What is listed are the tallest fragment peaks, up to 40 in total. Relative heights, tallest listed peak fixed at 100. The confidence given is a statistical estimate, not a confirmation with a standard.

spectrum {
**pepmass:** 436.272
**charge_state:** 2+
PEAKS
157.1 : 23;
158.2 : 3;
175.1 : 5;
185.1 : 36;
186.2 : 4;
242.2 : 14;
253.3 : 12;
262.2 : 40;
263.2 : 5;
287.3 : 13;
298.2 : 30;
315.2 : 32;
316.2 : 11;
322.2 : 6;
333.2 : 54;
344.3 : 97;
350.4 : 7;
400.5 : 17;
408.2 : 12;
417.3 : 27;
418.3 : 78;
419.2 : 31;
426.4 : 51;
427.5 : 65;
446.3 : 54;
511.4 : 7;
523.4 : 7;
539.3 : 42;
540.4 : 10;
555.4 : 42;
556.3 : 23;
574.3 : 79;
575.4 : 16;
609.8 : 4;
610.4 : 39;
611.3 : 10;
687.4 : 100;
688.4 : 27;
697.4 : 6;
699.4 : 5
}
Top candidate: ALLQIASR
Estimated probability: 0.99
Runners-up: none
PTMs: none
Monoisotopic mass: 870.5287 Da
Backbone bonds with an ion: 6 of 7
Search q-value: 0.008
Measured neutral mass: 870.529 Da
What each peak is:
* 157.1 = a2 or y1-H2O
* 175.1 = y1
* 185.1 = b2
* 262.2 = y2
* 298.2 = b3
* 333.2 = y3
* 344.3 = y6 2+
* 408.2 = b4-H2O
* 426.4 = b4
* 427.5 = precursor-H2O 2+
* 446.3 = y4
* 511.4 = a5
* 539.3 = b5
* 540.4 = b5 13C
* 574.3 = y5
* 575.4 = y5 13C
* 610.4 = b6
* 611.3 = b6 13C
* 687.4 = y6
* 688.4 = y6 13C
* 697.4 = b7

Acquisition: Sample organism: Arabidopsis thaliana. Digestion enzyme: trypsin. Run on LTQ Orbitrap Velos. Fragment masses are of low resolution, good to about 0.5 m/z.